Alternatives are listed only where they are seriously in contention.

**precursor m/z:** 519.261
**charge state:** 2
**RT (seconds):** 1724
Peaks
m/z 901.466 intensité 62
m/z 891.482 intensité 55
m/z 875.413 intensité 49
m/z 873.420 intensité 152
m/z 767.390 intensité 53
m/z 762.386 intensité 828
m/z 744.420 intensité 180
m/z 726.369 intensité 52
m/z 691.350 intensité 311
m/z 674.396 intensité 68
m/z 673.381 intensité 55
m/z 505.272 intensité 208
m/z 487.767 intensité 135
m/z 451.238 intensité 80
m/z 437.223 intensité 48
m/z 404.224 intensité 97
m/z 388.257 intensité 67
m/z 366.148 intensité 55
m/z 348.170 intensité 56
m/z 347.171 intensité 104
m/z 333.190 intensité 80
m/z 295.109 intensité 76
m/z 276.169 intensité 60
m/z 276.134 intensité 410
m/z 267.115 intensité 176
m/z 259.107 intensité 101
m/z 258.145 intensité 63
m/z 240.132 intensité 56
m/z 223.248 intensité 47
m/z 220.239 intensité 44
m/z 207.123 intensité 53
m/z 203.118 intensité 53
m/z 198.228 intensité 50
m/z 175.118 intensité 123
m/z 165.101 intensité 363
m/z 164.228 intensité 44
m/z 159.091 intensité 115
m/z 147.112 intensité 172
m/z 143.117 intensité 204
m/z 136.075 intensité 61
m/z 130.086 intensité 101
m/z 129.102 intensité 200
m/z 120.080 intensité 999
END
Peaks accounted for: 175.12 -> y1, 404.22 -> y4, 505.27 -> y5, 691.35 -> y6, 762.39 -> y7, 276.13 -> b2, 347.17 -> b3, 873.42 -> y8-NH3, 259.11 -> b2-NH3, 120.08 -> immonium F, 159.09 -> immonium W
Top hit: FQAWTSAAR
Est. probability: 0.98
Mods: none
Molecular formula: C47H68N14O13
Bonds covered: 5 of 8
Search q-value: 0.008
Order not shown by the fragments: F1-Q2, S6-A8

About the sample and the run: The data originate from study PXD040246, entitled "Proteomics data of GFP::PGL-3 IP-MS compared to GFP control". The sample originates from Caenorhabditis elegans. Recorded for this sample: material: embryos; treatment: heat stress (26 °C); extract: GFP-Trap immunoprecipitation. The protein sample was treated with trypsin for digestion. Acquired on Orbitrap Exploris 480 with HCD.